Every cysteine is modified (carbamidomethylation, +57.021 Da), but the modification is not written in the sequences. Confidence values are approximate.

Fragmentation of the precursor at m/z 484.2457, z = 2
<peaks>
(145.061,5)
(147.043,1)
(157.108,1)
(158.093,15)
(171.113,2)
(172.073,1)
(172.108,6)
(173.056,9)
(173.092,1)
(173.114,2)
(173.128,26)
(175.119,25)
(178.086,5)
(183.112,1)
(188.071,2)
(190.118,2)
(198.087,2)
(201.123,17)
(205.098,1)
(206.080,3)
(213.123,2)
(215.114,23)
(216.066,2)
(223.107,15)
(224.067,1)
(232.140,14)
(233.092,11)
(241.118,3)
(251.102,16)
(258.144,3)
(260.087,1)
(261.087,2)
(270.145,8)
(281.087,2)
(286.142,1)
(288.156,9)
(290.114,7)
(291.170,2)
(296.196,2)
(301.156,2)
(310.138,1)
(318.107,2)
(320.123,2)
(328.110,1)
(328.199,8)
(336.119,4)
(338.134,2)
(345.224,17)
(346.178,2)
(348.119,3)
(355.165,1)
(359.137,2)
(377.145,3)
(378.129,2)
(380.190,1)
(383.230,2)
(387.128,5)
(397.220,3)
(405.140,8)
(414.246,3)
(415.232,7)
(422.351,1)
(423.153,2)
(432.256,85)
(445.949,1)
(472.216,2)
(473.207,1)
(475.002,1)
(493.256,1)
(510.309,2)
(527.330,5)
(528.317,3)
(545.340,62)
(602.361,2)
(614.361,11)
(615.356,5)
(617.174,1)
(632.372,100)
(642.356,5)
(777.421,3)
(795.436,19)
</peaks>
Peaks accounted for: [(175.119, "y1"), (232.140, "y2"), (345.224, "y3"), (432.256, "y4"), (545.340, "y5"), (632.372, "y6"), (795.436, "y7"), (173.056, "b2"), (336.119, "b3"), (423.153, "b4"), (157.108, "y1-H2O"), (158.093, "y1-NH3"), (215.114, "y2-NH3"), (328.199, "y3-NH3"), (414.246, "y4-H2O"), (415.232, "y4-NH3"), (527.330, "y5-H2O"), (528.317, "y5-NH3"), (614.361, "y6-H2O"), (777.421, "y7-H2O"), (318.107, "b3-H2O"), (405.140, "b4-H2O"), (145.061, "a2"), (171.113, "internal LG"), (173.128, "internal SL-CO"), (183.112, "internal SL-H2O"), (201.123, "internal SL"), (223.107, "internal YS-CO"), (233.092, "internal YS-H2O"), (251.102, "internal YS"), (258.144, "internal SLG"), (270.145, "internal SLS-H2O"), (288.156, "internal SLS")]
Sequence: GDYSLSLGR 99%
Monoisotopic mass: 966.4771 Da | Precursor mass error: -0.2 ppm | Neutral mass: 966.477 Da | Stretches of unproven order: G1-D2

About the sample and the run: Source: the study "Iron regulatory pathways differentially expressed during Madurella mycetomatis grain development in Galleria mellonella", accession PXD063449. Organism: Madurella mycetomatis. Experimental condition: strain: MM55; material: mycelia; treatment: iron limitation; time: 7 days; medium: iron-deplete yeast nitrogen base with glucose and glutamine, pH 6.5; extract: SDS lysate, FASP tryptic digest. Enzyme used for proteolysis: trypsin. Note that the data were acquired on Q Exactive with HCD fragmentation.